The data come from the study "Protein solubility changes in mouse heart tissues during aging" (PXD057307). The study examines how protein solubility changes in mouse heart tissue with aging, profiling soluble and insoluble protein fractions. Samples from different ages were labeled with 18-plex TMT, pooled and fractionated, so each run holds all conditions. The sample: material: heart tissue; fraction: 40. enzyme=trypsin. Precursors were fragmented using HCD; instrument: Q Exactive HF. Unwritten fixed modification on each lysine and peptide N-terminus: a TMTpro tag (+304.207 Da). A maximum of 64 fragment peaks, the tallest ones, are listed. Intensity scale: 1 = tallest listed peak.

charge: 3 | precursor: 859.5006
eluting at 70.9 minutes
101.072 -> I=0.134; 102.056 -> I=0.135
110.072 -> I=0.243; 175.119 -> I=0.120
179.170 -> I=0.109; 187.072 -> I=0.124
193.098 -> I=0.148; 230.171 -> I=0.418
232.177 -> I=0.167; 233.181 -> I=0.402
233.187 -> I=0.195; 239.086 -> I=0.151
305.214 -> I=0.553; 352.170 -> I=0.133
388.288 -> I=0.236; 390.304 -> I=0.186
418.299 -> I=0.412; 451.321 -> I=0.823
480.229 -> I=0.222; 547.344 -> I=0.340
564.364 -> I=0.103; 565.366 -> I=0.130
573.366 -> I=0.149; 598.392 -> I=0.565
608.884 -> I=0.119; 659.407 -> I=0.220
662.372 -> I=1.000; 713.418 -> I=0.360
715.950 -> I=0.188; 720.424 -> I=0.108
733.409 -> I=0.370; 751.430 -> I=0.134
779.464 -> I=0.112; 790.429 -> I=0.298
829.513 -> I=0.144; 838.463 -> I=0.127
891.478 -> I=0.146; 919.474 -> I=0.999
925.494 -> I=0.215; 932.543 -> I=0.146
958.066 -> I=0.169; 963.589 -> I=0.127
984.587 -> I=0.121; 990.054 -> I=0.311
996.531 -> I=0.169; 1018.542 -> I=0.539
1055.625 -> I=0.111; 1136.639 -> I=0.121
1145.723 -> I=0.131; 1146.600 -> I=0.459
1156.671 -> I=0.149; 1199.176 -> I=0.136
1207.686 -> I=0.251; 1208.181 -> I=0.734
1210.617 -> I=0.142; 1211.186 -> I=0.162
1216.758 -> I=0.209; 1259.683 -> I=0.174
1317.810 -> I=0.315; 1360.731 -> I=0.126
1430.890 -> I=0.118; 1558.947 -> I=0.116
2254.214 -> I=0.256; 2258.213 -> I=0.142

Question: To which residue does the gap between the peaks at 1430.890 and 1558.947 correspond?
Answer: Observed 128.057, residue mass 128.059, matched to glutamine (Q).

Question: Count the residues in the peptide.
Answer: 15 amino acid residues.

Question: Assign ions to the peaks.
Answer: y1 +K (451.321), y2 +F (598.392), y3 +D (713.418), y4 +K (1145.723), y4++ (573.366), y5 +A (1216.758), y5++ (608.884), y6 +T (1317.810), y6++ (659.407), y7 +L (1430.890), y7++ (715.950), y8 +Q (1558.947), y9++ +V (829.513), y12++ +AGE (958.066), b1 +L (418.299), b2 +E (547.344), b3 +D (662.372), b4 +A (733.409), b5 +G (790.429), b6 +E (919.474), b7 +V (1018.542), b8 +Q (1146.600), b9 +L (1259.683), b10 +T (1360.731), b12++ +AK (932.543), b13++ +D (990.054), y4-H2O++ (564.364), a1 (390.304), a6 (891.478), int DA (187.072), int TAKD (720.424), imm. Q (101.072), imm. E (102.056), tag ion (305.214)

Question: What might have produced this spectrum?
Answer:
1. LEDAGEVQLTAKDFK	secure, 99%

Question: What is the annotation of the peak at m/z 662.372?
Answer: You are looking at b3 at m/z 662.372, which corresponds to the first 3 residues (LED), charge 1+.